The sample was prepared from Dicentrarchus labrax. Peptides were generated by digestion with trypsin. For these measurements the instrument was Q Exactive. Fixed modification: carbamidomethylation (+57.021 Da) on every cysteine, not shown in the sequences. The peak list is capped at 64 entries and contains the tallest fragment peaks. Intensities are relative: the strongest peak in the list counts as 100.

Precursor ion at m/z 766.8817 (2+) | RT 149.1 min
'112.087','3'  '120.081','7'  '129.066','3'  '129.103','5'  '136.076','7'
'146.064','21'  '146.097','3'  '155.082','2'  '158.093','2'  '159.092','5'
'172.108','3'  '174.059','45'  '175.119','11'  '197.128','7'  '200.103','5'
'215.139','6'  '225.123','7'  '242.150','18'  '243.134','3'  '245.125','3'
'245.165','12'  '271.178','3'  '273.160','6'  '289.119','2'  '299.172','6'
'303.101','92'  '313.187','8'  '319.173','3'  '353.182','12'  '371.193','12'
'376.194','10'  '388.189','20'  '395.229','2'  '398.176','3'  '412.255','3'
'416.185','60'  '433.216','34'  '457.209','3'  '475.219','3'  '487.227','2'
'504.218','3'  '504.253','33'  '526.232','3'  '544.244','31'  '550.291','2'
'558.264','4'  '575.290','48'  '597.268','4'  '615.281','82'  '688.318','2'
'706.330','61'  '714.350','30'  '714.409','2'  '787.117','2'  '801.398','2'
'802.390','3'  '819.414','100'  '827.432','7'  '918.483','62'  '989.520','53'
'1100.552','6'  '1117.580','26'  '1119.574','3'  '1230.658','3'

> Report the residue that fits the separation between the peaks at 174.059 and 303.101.
The spacing of 129.042 matches glutamate (E), whose residue mass is 129.043.

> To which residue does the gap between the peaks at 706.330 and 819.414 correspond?
A difference of 113.084 is observed; it matches leucine or isoleucine (L/I), residue mass 113.084.

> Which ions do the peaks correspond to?
175.12  y1 +R
319.17  y3 +GS
376.19  y4 +G
433.22  y5 +G
504.25  y6 +A
575.29  y7 +A
706.33  y8 +M
819.41  y9 +L
918.48  y10 +V
989.52  y11 +A
1117.58  y12 +Q
1230.66  y13 +L
174.06  b1 +(+42.01)-M
303.10  b2 +E
416.19  b3 +L
544.24  b4 +Q
615.28  b5 +A
714.35  b6 +V
827.43  b7 +L
1100.55  b10 +MAA
158.09  y1-NH3
245.13  y2-NH3
487.23  y6-NH3
558.26  y7-NH3
688.32  y8-H2O
801.40  y9-H2O
802.39  y9-NH3
550.29  y12-H2O(2+)
398.18  b3-H2O
526.23  b4-H2O
597.27  b5-H2O
146.06  a1
388.19  a3
129.07  AG internal
172.11  QA-CO internal
200.10  QA internal
215.14  EL-CO internal
225.12  EL-H2O internal
242.15  LQ internal
243.13  EL internal
299.17  QAV internal
313.19  LQA internal
353.18  ELQ-H2O internal
371.19  ELQ internal
412.26  LQAV internal
112.09  imm. R-NH3

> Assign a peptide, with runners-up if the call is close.
(+42.01)-MELQAVLMAAGGGSR
P(correct): 99%

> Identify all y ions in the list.
y1, y3, y4, y5, y6, y7, y8, y9, y10, y11, y12 and y13.

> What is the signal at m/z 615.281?
The peak at m/z 615.281 is assigned to b5, which represents the first 5 residues (MELQA), charge 1+.

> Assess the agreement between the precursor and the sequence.
The theoretical value, m/z 766.8816, yields a relative error of +0.1 ppm.

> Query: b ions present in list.
b1, b2, b3, b4, b5, b6, b7 and b10.